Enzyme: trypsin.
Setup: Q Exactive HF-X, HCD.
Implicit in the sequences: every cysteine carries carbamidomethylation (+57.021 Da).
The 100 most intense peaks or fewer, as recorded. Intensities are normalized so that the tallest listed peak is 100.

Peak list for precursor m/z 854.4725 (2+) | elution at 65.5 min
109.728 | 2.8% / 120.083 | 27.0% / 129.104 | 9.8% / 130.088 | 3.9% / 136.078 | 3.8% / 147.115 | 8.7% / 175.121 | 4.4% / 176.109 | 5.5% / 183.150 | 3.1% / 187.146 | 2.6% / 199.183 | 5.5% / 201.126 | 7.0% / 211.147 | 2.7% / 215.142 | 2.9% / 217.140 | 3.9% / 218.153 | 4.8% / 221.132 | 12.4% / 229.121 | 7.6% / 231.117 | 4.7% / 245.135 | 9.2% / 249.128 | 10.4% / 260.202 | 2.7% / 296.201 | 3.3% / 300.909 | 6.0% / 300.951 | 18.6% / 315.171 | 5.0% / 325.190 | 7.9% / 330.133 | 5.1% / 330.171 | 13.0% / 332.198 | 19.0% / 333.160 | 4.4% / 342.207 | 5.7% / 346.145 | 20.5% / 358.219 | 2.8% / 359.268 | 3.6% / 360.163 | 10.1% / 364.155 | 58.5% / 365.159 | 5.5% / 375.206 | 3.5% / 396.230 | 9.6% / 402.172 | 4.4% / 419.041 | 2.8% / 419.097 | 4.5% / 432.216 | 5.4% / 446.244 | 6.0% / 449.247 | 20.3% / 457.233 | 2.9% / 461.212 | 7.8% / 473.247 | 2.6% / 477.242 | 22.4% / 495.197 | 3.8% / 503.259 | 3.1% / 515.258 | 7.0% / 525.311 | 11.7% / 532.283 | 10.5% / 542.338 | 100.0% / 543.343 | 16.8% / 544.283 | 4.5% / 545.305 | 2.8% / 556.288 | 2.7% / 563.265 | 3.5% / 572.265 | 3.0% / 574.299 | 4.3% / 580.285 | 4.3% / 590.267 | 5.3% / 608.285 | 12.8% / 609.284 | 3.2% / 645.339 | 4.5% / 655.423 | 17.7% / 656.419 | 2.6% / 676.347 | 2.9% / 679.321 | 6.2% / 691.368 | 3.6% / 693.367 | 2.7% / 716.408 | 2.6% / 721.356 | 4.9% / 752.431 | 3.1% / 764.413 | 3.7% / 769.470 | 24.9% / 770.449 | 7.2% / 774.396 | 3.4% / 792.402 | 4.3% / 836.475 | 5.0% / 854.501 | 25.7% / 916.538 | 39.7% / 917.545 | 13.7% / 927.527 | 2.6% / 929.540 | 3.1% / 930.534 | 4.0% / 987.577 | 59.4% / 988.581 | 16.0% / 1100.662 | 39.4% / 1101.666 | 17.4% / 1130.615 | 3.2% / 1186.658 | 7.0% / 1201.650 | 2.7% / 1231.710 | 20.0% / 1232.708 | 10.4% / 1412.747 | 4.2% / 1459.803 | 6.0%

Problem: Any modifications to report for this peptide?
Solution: Negative.

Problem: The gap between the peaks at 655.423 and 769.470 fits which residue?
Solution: Here the gap is 114.047, a match for asparagine (N) with its residue mass of 114.043.

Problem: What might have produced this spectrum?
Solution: FTDLMLAFNLPINAK
Probability: 99%

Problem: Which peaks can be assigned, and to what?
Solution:
  120.083 imm(F)
  129.104 y(1)-H2O
  130.088 y(1)-NH3
  147.115 y(1)
  183.150 internal LP-CO
  201.126 y(2)-NH3
  211.147 internal LP
  217.140 internal LM-CO
  218.153 y(2)
  221.132 a(2)
  229.121 internal DL
  231.117 b(2)-H2O
  245.135 internal LM
  249.128 b(2)
  315.171 y(3)-NH3
  325.190 internal NLP
  330.171 internal TDL
  332.198 y(3)
  333.160 internal AFN
  346.145 b(3)-H2O
  358.219 internal LML
  360.163 internal DLM
  364.155 b(3)
  365.159 b(3) isotope
  375.206 internal FNL
  396.230 internal PINA
  446.244 internal LAFN
  449.247 a(4)
  461.212 internal TDLM
  473.247 internal DLML
  477.242 b(4)
  525.311 y(5)-NH3
  542.338 y(5)
  543.343 y(5) isotope
  580.285 a(5)
  590.267 b(5)-H2O
  608.285 b(5)
  609.284 b(5) isotope
  655.423 y(6)
  764.413 a(7)
  769.470 y(7)
  774.396 b(7)-H2O
  792.402 b(7)
  916.538 y(8)
  917.545 y(8) isotope
  987.577 y(9)
  988.581 y(9) isotope
  1100.662 y(10)
  1101.666 y(10) isotope
  1231.710 y(11)
  1232.708 y(11) isotope

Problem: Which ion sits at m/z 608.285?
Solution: m/z 608.285 is assigned as b(5), that is, the first 5 residues (FTDLM), charge 1+.

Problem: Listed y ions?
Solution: y1, y2, y3, y5, y6, y7, y8, y9, y10 and y11.

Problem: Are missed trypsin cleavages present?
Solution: No missed sites.